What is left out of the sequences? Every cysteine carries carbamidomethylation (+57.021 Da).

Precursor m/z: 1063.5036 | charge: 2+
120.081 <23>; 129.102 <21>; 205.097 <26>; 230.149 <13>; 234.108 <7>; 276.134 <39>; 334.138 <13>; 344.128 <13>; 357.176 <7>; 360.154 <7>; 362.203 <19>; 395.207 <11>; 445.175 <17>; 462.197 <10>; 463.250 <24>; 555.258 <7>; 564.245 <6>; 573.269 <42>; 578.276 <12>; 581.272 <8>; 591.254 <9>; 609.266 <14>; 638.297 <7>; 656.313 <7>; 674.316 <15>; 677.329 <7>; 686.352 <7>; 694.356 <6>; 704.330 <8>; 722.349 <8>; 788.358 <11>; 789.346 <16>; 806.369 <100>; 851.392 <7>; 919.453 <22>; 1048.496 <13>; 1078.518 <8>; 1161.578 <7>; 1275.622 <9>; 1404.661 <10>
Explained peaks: 120.081 [imm F], 205.097 [b2], 230.149 [int. TK], 234.108 [y2], 276.134 [b3], 334.138 [int. FGE], 344.128 [int. PMD], 357.176 [int. IEN], 362.203 [y3], 445.175 [int. PMDT], 463.250 [y4], 573.269 [int. PMDTK], 578.276 [y5], 581.272 [a6], 591.254 [b6-H2O], 609.266 [b6], 674.316 [int. PMDTKT], 694.356 [a7], 722.349 [b7], 788.358 [y7-H2O], 789.346 [y7-NH3], 806.369 [y7], 851.392 [b8], 919.453 [y8], 1048.496 [y9], 1078.518 [b10], 1161.578 [y10], 1275.622 [y11], 1404.661 [y12]
Putative peptide: FGAFGEIENIELPMDTKTN
Reliability: almost certain, 99%
Calculated mass: 2125.0038 Da | Mass error: -5.2 ppm | Share of listed intensity explained: 84% | Cleavages seen: 13 of 18 | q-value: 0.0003 | Protein: Heterogeneous nuclear ribonucleoprotein D-like (HNRNPDL, O14979) | Location: 253-271 | Species: Homo sapiens | Specificity: one end was not made by the enzyme | Order not fixed by the main ion series: F1-G2, F4-E6, P13-M14, T18-N19

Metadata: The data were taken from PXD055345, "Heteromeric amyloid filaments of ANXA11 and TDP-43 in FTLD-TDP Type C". Sample organism: Homo sapiens. Enzyme: chymotrypsin. Measured on Q Exactive Plus (HCD).